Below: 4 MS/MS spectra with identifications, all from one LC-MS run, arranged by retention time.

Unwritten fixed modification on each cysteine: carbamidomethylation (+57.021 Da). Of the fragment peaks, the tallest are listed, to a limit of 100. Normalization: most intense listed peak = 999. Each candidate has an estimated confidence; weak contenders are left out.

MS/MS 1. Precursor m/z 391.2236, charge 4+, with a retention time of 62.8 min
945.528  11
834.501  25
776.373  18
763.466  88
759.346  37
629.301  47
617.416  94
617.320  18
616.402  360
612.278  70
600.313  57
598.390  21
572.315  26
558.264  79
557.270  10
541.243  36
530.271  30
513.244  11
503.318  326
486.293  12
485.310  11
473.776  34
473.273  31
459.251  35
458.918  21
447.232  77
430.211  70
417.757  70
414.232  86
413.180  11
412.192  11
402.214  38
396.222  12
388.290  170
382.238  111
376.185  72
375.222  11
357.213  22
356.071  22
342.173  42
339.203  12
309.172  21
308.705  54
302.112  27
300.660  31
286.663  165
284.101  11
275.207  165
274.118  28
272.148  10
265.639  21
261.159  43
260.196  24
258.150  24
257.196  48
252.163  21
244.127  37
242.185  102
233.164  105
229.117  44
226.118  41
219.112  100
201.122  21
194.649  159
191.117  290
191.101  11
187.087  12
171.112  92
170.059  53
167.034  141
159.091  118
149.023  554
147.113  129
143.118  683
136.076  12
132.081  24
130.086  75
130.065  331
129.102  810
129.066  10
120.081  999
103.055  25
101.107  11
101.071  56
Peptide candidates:
1) GLKDWQAFLDLKK [0.99]
Modifications: none
Calculated mass: 1560.8664 Da
Bonds covered: 10 of 12
Taxon: Homo sapiens
Measured neutral mass: 1560.865 Da
Annotation: 147.11 y1 | 275.21 y2 | 388.29 y3 | 194.65 y3++ | 503.32 y4 | 252.16 y4++ | 616.40 y5 | 308.71 y5++ | 763.47 y6 | 382.24 y6++ | 834.50 y7 | 417.76 y7++ | 171.11 b2 | 414.23 b4 | 600.31 b5 | 300.66 b5++ | 129.10 y1-H2O | 130.09 y1-NH3 | 257.20 y2-H2O | 485.31 y4-H2O | 486.29 y4-NH3 | 598.39 y5-H2O | 473.27 y8-NH3++ | 396.22 b4-H2O | 143.12 a2 | 572.32 a5 | 191.12 AF-CO internal | 201.12 LD-CO internal | 219.11 AF internal | 229.12 LD internal | 233.16 FL-CO internal | 242.19 LK internal | 244.13 KD internal | 261.16 FL internal | 274.12 DW-CO internal | 302.11 DW internal | 357.21 LKD internal | 376.19 FLD internal | 430.21 KDW internal | 558.26 KDWQ internal | 101.07 Q immonium | 101.11 K immonium | 120.08 F immonium | 159.09 W immonium | 473.78 y8-NH3++ iso1

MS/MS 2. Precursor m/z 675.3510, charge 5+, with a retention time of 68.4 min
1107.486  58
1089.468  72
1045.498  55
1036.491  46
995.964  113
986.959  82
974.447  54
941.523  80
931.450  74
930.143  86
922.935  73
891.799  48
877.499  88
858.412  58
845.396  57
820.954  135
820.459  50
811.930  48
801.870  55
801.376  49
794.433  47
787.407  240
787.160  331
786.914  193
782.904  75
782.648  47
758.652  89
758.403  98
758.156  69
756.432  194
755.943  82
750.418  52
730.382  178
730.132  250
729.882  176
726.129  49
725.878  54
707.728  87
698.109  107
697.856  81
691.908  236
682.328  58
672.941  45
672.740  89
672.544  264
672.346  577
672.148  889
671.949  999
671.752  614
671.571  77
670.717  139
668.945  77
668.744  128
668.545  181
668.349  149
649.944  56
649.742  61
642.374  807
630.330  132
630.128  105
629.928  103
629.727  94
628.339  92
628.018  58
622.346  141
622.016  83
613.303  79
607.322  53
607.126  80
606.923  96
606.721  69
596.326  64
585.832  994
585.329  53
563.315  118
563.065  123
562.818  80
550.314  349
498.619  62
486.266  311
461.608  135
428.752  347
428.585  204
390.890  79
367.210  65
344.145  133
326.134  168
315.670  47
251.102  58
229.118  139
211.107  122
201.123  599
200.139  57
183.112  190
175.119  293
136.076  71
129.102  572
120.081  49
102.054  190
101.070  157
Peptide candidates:
1) EVDLKDYEDQQKQLEQ[Deamidated]VIAKDLLPSRDR [0.95]
Modifications: deamidation on Q16
Calculated mass: 3371.7209 Da
Bonds covered: 19 of 27
Taxon: Homo sapiens
Measured neutral mass: 3371.719 Da
Annotation: 175.12 y1 | 630.33 y5 | 315.67 y5++ | 428.75 y7++ | 486.27 y8++ | 550.31 y9++ | 367.21 y9+++ | 585.83 y10++ | 390.89 y10+++ | 642.37 y11++ | 428.59 y11+++ | 691.91 y12++ | 461.61 y12+++ | 756.43 y13++ | 820.95 y14++ | 877.50 y15++ | 941.52 y16++ | 628.02 y16+++ | 670.72 y17+++ | 794.43 y20+++ | 891.80 y22+++ | 930.14 y23+++ | 606.72 y25^5 | 629.73 y26^5 | 229.12 b2 | 344.15 b3 | 585.33 b5 | 1107.49 b9 | 931.45 b15++ | 995.96 b16++ | 1045.50 b17++ | 613.30 y5-NH3 | 211.11 b2-H2O | 326.13 b3-H2O | 845.40 b7-H2O | 974.45 b8-H2O | 1089.47 b9-H2O | 801.38 b13-H2O++ | 801.87 b13-NH3++ | 858.41 b14-NH3++ | 922.94 b15-NH3++ | 986.96 b16-H2O++ | 1036.49 b17-H2O++ | 102.05 a1 | 201.12 a2 | 671.75 precursor-H2O^5 | 671.95 precursor-NH3^5 | 200.14 AK internal | 101.07 Q immonium | 136.08 Y immonium | 606.92 y25^5 iso1 | 607.13 y25^5 iso2 | 607.32 y25^5 iso3 | 629.93 y26^5 iso1 | 630.13 y26^5 iso2 | 672.15 precursor-NH3^5 iso1 | 672.35 precursor-NH3^5 iso2 | 672.54 precursor-NH3^5 iso3

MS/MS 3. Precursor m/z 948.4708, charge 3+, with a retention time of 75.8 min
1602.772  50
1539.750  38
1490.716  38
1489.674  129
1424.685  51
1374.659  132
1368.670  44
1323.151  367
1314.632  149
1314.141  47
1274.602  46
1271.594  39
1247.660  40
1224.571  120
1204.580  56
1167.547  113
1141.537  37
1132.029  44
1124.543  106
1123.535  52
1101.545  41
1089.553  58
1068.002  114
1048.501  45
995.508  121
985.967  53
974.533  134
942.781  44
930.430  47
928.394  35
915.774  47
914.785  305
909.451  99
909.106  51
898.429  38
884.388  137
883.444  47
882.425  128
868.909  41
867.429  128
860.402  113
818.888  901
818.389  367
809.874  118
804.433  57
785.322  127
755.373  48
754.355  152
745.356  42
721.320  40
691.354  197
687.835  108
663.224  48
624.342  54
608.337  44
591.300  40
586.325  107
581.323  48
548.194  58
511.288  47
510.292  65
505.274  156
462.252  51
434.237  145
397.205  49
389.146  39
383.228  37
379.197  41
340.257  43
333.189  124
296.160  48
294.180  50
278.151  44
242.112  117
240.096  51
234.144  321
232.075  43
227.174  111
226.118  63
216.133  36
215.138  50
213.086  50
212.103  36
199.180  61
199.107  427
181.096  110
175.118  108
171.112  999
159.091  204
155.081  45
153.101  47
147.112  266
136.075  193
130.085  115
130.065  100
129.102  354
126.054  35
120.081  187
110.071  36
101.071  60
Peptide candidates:
1) TPPTLAQFQEQIDSYEKLYEEVSK [0.99]
Modifications: none
Calculated mass: 2842.3913 Da
Bonds covered: 17 of 23
Taxon: Homo sapiens
Measured neutral mass: 2842.391 Da
Annotation: 147.11 y1 | 234.14 y2 | 462.25 y4 | 591.30 y5 | 754.36 y6 | 867.43 y7 | 1374.66 y11 | 687.84 y11++ | 1489.67 y12 | 745.36 y12++ | 1602.77 y13 | 930.43 y15++ | 1068.00 y17++ | 1132.03 y18++ | 1167.55 y19++ | 1274.60 y21++ | 1323.15 y22++ | 882.43 y22+++ | 914.79 y23+++ | 199.11 b2 | 296.16 b3 | 397.21 b4 | 510.29 b5 | 581.32 b6 | 129.10 y1-H2O | 130.09 y1-NH3 | 216.13 y2-H2O | 985.97 y16-NH3++ | 1123.54 y18-NH3++ | 1314.14 y22-H2O++ | 1314.63 y22-NH3++ | 181.10 b2-H2O | 278.15 b3-H2O | 379.20 b4-H2O | 1224.57 b11-NH3 | 1539.75 b14-NH3 | 171.11 a2 | 942.78 precursor-NH3+++ | 215.14 TL internal | 383.23 PTLA internal | 608.34 PPTLAQ internal | 101.07 Q immonium | 120.08 F immonium | 136.08 Y immonium

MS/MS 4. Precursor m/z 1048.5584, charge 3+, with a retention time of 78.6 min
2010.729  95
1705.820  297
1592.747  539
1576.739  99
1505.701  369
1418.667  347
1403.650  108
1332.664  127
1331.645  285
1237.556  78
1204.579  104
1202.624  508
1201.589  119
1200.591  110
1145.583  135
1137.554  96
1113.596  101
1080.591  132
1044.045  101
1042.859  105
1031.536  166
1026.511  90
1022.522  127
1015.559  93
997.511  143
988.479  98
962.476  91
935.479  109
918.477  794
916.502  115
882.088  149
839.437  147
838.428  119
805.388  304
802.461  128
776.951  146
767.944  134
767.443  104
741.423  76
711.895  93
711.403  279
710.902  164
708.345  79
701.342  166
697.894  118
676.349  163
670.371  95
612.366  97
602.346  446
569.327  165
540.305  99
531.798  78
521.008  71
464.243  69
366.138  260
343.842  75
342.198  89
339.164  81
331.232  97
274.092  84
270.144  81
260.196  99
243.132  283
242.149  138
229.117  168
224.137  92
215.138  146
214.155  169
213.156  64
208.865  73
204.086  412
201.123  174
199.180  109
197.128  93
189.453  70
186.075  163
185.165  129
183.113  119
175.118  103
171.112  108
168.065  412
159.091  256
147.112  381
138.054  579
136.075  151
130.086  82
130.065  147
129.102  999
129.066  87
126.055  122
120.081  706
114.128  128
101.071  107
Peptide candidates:
1) QLKEIEDKILEVLSSSEGNILEDETAIK [0.99]
Modifications: none
Calculated mass: 3142.6497 Da
Bonds covered: 18 of 27
Taxon: Homo sapiens
Measured neutral mass: 3142.653 Da
Annotation: 147.11 y1 | 260.20 y2 | 331.23 y3 | 676.35 y6 | 805.39 y7 | 918.48 y8 | 1031.54 y9 | 1145.58 y10 | 1202.62 y11 | 1331.65 y12 | 1418.67 y13 | 1505.70 y14 | 1592.75 y15 | 1705.82 y16 | 242.15 b2 | 612.37 b5 | 741.42 b6 | 670.37 b11++ | 1113.60 b20++ | 129.10 y1-H2O | 130.09 y1-NH3 | 701.34 y13-NH3++ | 224.14 b2-H2O | 838.43 b7-H2O | 1080.59 b9-NH3 | 540.31 b9-H2O++ | 710.90 b12-H2O++ | 711.40 b12-NH3++ | 767.44 b13-H2O++ | 767.94 b13-NH3++ | 101.07 a1 | 214.16 a2 | 1042.86 precursor-NH3+++ | 342.20 LEV internal

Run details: The sample analysed here came from Homo sapiens. Sample conditions: material: ejaculated spermatozoa. The sample was digested using trypsin. Fragmentation method: HCD.